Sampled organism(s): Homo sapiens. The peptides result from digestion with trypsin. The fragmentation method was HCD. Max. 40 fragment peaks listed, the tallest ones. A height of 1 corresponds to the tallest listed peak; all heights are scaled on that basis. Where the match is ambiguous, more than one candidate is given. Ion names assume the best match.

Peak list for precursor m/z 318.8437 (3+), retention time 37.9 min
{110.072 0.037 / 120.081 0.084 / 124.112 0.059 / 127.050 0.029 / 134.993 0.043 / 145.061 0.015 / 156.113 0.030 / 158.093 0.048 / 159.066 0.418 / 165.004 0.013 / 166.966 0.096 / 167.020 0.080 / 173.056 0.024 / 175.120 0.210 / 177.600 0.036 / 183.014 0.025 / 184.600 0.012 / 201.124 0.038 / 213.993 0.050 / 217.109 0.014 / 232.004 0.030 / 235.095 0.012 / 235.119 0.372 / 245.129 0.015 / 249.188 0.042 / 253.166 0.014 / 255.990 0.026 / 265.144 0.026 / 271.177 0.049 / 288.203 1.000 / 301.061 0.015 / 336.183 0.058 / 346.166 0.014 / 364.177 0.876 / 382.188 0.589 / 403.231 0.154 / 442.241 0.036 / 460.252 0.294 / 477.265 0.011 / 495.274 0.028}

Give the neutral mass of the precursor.
Taking the proton mass 1.00728 off the m/z and then multiplying by 3 gives 953.509 Da.

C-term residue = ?
Arginine, R.

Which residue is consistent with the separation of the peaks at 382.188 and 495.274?
The interval measures 113.086 and matches leucine or isoleucine (L/I), residue mass 113.084.

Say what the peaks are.
immonium H at 110.072, immonium F at 120.081, internal GD-28 at 145.061, y(1)-17 at 158.093, internal GD at 173.056, y(1) at 175.120, b(2)-18 at 217.109, b(2) at 235.119, internal PF at 245.129, y(2)-17 at 271.177, y(2) at 288.203, b(3)-18 at 364.177, b(3) at 382.188, y(3) at 403.231, y(4)-18 at 442.241, y(4) at 460.252, b(4)-18 at 477.265, b(4) at 495.274

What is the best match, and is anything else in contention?
HPFLGDLR
Chance of being right: 99%

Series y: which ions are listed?
y1, y2, y3 and y4.